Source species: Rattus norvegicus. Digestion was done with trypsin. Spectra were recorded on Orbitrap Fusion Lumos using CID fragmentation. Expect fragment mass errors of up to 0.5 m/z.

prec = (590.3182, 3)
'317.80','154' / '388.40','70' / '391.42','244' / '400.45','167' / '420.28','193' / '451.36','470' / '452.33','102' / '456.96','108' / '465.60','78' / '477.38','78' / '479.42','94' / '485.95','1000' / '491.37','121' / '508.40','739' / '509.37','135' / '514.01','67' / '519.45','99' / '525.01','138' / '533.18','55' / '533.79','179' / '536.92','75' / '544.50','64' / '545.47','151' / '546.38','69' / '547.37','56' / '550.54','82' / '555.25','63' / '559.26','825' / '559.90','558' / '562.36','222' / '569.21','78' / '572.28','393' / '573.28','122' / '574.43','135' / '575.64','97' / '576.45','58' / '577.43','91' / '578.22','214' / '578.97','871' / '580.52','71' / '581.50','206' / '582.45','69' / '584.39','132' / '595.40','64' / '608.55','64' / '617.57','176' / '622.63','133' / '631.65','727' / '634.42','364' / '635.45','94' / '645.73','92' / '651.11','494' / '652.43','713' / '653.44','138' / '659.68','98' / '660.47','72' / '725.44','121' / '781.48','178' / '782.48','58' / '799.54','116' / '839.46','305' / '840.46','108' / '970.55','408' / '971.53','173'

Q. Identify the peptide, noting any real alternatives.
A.
- (+304.21)-C(+57.02)LFNMFGSGK(+304.21) | 99%

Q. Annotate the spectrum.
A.
b5 2+ 485.95
b7-H2O 2+ 578.97
b6 2+ 559.26
y2 508.40
b8 2+ 631.65
y4 652.43
b9-H2O 2+ 651.11
y1 451.36
b5 970.55
b4 839.46
y5-H2O 2+ 391.42
y5-H2O 781.48
b5 M+1 971.53
y5 2+ 400.45
y4 M+1 653.44
y2 M+1 509.37
precursor-H2O 3+ 584.39
y2-NH3 491.37
b3 725.44
y5 799.54
b4 M+1 840.46
y6-H2O 2+ 456.96
y1 M+1 452.33
y3-H2O 577.43
y3 595.40

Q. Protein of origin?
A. OX-2 membrane glycoprotein (Cd200, P04218), residues 121 to 130.

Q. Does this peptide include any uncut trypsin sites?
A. It has none.